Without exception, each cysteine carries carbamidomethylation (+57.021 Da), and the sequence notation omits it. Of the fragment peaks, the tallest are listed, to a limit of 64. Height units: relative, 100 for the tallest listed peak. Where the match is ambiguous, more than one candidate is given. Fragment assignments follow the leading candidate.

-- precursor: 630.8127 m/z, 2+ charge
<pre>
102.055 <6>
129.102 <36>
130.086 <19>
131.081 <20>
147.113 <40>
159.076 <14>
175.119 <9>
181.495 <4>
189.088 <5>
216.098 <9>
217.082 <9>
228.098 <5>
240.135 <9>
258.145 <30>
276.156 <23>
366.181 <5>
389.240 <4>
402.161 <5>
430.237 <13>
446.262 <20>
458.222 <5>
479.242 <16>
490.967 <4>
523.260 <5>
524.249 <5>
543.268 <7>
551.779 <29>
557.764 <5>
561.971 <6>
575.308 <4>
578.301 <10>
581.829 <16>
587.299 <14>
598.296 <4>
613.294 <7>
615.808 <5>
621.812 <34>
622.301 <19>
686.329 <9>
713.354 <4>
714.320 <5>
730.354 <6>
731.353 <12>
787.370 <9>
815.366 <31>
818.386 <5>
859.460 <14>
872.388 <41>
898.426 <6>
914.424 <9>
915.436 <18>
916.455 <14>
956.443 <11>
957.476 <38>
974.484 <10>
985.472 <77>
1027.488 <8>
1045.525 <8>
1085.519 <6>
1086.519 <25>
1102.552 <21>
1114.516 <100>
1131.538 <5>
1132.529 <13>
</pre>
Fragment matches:
* 102.055 = immonium E
* 129.102 = y1-H2O+
* 130.086 = y1-NH3+
* 131.081 = a2+
* 147.113 = y1+
* 159.076 = b2+
* 216.098 = b3+
* 258.145 = y2-H2O+
* 276.156 = y2+
* 389.240 = y3+
* 402.161 = b5+
* 430.237 = y7++
* 446.262 = y4+
* 543.268 = y10-NH3++
* 551.779 = y10++
* 557.764 = b11++
* 575.308 = y5+
* 587.299 = y11++
* 621.812 = prec-H2O++
* 622.301 = prec-NH3++
* 686.329 = b7+
* 787.370 = a8+
* 815.366 = b8+
* 859.460 = y7+
* 872.388 = b9+
* 957.476 = a10+
* 974.484 = y8+
* 985.472 = b10+
* 1045.525 = y9+
* 1085.519 = y10-NH3+
* 1086.519 = a11+
* 1102.552 = y10+
* 1114.516 = b11+
Best hit: SAGADRQEGLEK [0.99]
Calculated mass: 1259.6106 Da
Mass error: +0.2 ppm
Intensity explained: 75%
Bond coverage: 10 of 11
Protein match: RuvB-like helicase (TGME49_288860, A0A125YQV8)
Taxon: Toxoplasma gondii
Precursor neutral mass: 1259.611 Da
Stretches of unproven order: R6-Q7

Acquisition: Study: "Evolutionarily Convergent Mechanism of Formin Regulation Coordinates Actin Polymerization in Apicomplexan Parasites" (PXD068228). The sample was sourced from Toxoplasma gondii ME49. Recorded for this sample: strain: ME49; extract: in-gel tryptic digest. The digest was prepared with trypsin. Instrument used: Orbitrap Eclipse.